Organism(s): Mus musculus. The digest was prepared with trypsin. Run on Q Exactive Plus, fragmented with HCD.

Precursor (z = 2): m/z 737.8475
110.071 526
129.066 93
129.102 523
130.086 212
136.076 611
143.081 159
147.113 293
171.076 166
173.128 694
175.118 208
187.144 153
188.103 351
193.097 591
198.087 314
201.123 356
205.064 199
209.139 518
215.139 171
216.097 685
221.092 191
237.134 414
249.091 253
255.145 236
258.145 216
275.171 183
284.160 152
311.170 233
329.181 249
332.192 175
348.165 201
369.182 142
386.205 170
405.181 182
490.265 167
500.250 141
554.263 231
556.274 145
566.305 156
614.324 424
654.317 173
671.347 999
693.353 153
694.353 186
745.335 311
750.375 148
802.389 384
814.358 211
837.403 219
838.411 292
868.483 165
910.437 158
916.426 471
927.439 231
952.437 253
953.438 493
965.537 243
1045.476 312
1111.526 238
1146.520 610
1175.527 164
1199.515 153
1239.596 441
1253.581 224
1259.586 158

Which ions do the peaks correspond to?
129.102 is y1-H2O | 130.086 is y1-NH3 | 147.113 is y1 | 188.103 is a2 | 198.087 is b2-H2O | 216.097 is b2 | 258.145 is y2-NH3 | 275.171 is y2 | 311.170 is b3-H2O | 329.181 is b3 | 386.205 is y3-NH3 | 500.250 is y4-NH3 | 614.324 is y5 | 654.317 is y6-NH3 | 671.347 is y6 | 802.389 is y7 | 916.426 is y8 | 1045.476 is y9 | 1146.520 is y10

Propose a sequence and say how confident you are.
NTLTENMGPNQQK
Estimated confidence: 0.90
Not ruled out: nothing close

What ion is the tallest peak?
The peak at m/z 671.347 is the ion y6, which here means the last 6 residues (GPNQQK), charge 1+.

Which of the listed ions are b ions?
b2 and b3.

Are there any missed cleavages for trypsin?
No.